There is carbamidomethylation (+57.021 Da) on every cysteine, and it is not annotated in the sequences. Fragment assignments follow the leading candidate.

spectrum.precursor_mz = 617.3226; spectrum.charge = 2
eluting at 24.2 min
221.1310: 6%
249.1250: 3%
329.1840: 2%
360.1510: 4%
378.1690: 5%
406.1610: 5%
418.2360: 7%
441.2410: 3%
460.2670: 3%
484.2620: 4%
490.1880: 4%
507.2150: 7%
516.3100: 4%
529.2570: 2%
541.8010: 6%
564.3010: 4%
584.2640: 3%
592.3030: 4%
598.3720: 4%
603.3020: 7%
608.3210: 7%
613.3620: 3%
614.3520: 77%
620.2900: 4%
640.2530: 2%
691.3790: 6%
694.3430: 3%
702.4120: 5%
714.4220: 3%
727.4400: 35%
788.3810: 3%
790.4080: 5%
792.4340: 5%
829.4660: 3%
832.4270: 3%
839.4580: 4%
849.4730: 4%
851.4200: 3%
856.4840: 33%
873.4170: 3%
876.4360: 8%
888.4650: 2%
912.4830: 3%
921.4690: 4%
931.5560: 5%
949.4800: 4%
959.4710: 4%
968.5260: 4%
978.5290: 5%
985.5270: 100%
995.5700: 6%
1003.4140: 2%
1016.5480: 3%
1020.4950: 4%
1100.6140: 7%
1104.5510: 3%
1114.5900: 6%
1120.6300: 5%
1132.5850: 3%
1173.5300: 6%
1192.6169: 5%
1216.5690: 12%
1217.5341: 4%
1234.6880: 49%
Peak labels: 221.13 -> a2+; 249.13 -> b2+; 329.18 -> y3-H2O+; 360.15 -> b3-H2O+; 378.17 -> b3+; 406.16 -> int(FEE); 418.24 -> y4+; 484.26 -> y9-H2O++; 507.22 -> b4+; 592.30 -> a5+; 608.32 -> p-H2O++; 614.35 -> y6+; 620.29 -> b5+; 727.44 -> y7+; 839.46 -> y8-NH3+; 856.48 -> y8+; 985.53 -> y9+; 1114.59 -> y10-H2O+; 1132.59 -> y10+
Best match: TFEELPVAAQ(deam)K (confidence 90%)
Calculated mass: 1232.6289 Da
Neutral mass: 1232.631 Da
Order not shown by the fragments: P6-V7, A8-K11

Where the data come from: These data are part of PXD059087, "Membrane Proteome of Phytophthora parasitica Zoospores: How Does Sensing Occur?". Sample from Phytophthora nicotianae. The proteins had been digested by trypsin. Acquisition instrument: timsTOF Pro.